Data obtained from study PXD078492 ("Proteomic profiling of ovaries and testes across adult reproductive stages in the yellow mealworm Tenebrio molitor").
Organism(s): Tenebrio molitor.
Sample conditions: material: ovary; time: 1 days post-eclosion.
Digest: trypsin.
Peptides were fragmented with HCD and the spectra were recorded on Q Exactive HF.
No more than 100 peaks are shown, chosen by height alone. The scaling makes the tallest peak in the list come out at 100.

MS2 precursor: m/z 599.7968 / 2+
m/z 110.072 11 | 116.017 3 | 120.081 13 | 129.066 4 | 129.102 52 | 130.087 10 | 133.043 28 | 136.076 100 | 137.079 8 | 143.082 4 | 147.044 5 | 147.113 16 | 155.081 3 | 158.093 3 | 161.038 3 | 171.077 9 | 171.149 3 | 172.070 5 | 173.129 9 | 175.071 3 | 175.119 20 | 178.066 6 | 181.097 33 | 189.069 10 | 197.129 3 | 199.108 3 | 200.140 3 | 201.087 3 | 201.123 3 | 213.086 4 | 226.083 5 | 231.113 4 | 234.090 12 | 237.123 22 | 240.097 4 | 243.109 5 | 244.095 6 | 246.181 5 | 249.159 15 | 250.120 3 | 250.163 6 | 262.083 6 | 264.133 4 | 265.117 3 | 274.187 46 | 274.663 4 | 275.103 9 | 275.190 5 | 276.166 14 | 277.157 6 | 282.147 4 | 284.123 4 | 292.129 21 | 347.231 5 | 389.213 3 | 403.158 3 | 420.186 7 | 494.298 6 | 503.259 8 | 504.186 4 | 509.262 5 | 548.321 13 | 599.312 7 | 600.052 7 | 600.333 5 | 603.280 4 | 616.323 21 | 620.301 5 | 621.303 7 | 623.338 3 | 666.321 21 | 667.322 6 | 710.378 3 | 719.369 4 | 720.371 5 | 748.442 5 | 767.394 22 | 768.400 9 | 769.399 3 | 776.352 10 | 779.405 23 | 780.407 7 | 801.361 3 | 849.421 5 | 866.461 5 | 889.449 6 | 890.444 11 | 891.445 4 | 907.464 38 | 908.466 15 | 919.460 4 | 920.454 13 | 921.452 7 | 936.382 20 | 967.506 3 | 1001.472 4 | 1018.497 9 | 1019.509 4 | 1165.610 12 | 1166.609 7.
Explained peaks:
| m/z | ion |
|---|---|
| 175.12 | y1 |
| 274.19 | y2 |
| 389.21 | y3 |
| 503.26 | y4 |
| 666.32 | y5 |
| 779.41 | y6 |
| 907.46 | y7 |
| 292.13 | b2 |
| 420.19 | b3 |
| 158.09 | y1-NH3 |
| 889.45 | y7-H2O |
| 890.44 | y7-NH3 |
| 1018.50 | y8-NH3 |
| 509.26 | y8-H2O(2+) |
| 275.10 | b2-NH3 |
| 403.16 | b3-NH3 |
| 264.13 | a2 |
| 136.08 | imm(Y) |
| 137.08 | imm(Y) isotope |
| 275.19 | y2 isotope |
| 667.32 | y5 isotope |
| 780.41 | y6 isotope |
| 891.45 | y7-NH3 isotope |
| 908.47 | y7 isotope |
| 1019.51 | y8-NH3 isotope |
Possible sequences:
1) YQQLYNDVR [99%]
Mods: none; Elemental formula: C53H79N15O17; Calculated monoisotopic mass: 1197.5778 Da; Precursor error: +1.0 ppm; Cleavages seen: 7 of 8; Source protein: Uncharacterized protein (GEV33_008038, A0A8J6HI37); Protein positions: 55-63; Organism: Tenebrio molitor; Observed mass: 1197.579 Da; Stretches of unproven order: Y1-Q2